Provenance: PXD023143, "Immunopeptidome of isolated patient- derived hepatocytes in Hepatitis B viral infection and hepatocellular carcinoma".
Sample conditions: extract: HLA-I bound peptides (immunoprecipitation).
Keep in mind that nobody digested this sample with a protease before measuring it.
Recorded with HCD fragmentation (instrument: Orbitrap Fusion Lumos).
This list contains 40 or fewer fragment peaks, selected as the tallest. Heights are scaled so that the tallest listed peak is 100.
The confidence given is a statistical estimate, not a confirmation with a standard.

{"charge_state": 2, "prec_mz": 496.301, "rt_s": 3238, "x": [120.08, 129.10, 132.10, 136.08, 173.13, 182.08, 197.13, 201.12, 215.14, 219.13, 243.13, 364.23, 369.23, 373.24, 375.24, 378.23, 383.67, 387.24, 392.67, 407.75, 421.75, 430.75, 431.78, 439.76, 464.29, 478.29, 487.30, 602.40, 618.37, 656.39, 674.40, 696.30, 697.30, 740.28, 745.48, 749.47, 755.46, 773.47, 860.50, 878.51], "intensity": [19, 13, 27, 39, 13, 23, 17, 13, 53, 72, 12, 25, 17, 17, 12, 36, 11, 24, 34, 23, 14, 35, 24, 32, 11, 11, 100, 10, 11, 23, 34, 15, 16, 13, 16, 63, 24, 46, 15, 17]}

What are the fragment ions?
132.10 y1 | 219.13 y2 | 602.40 y5 | 749.47 y6 | 375.24 y6^2 | 431.78 y7^2 | 243.13 b2 | 674.40 b5 | 773.47 b6 | 387.24 b6^2 | 860.50 b7 | 430.75 b7^2 | 201.12 y2-H2O | 656.39 b5-H2O | 755.46 b6-H2O | 378.23 b6-H2O^2 | 421.75 b7-H2O^2 | 215.14 a2 | 745.48 a6 | 487.30 parent-H2O^2 | 120.08 imm. F

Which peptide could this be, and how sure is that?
{"ELFRKVSL": 0.99}

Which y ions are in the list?
y1, y2, y5, y6 and y7.

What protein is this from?
Tyrosine-protein phosphatase non-receptor type 13 (PTPN13, Q12923), residues 34 to 41.